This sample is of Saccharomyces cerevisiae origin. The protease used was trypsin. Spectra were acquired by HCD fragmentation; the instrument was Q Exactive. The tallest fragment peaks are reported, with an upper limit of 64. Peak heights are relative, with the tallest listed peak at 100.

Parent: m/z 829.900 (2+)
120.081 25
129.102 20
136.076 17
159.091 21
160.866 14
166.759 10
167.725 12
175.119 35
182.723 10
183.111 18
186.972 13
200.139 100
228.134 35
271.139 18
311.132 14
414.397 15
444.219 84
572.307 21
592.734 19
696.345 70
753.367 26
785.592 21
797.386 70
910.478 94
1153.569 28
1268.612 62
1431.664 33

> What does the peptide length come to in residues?
13 residues.

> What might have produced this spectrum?
NLYDGWITPNFYR
ID confidence: 0.99

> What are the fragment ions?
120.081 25 Imm-F
129.102 20 ?
136.076 17 Imm-Y
159.091 21 Imm-W
160.866 14 ?
166.759 10 ?
167.725 12 ?
175.119 35 y(1)
182.723 10 ?
183.111 18 ?
186.972 13 ?
200.139 100 a(2)
228.134 35 b(2)
271.139 18 ?
311.132 14 ?
414.397 15 ?
444.219 84 ?
572.307 21 ?
592.734 19 ?
696.345 70 y(5)
753.367 26 ?
785.592 21 ?
797.386 70 y(6)
910.478 94 y(7)
1153.569 28 y(9)
1268.612 62 y(10)
1431.664 33 y(11)

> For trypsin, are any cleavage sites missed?
Count: 0.

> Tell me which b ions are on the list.
b2.